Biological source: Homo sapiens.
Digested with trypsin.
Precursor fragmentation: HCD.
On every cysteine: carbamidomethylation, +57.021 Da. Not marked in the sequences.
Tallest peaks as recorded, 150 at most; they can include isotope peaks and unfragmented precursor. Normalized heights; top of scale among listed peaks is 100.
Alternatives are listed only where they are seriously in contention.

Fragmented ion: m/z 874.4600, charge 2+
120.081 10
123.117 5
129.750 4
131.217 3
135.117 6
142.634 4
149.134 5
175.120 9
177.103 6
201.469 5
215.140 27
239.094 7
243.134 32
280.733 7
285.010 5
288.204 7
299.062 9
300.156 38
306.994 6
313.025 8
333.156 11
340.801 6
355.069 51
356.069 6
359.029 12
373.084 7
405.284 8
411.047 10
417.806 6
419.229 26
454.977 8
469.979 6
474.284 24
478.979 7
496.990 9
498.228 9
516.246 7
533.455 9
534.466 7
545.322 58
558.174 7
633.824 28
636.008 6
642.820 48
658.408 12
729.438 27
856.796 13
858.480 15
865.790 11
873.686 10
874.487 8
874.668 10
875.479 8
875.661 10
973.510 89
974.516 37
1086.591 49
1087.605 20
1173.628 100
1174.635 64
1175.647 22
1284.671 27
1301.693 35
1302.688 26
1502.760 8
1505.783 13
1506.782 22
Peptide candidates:
* LEGFQSIDEAIAWLR [almost certain, 99%]
Precursor error: +6.5 ppm
Intensity explained: 62%
Species: Homo sapiens
Fragment ions: [(120.081, "Imm-F"), (175.120, "y1"), (215.140, "a2"), (243.134, "b2"), (288.204, "y2"), (300.156, "b3"), (333.156, "int(GFQ)"), (474.284, "y3"), (545.322, "y4"), (658.408, "y5"), (729.438, "y6"), (858.480, "y7"), (973.510, "y8"), (974.516, "y8 M+1"), (1086.591, "y9"), (1173.628, "y10"), (1174.635, "y10 M+1"), (1175.647, "y10 M+2"), (1284.671, "y11-NH3"), (1301.693, "y11"), (1302.688, "y11 M+1"), (1505.783, "y13"), (1506.782, "y13 M+1")]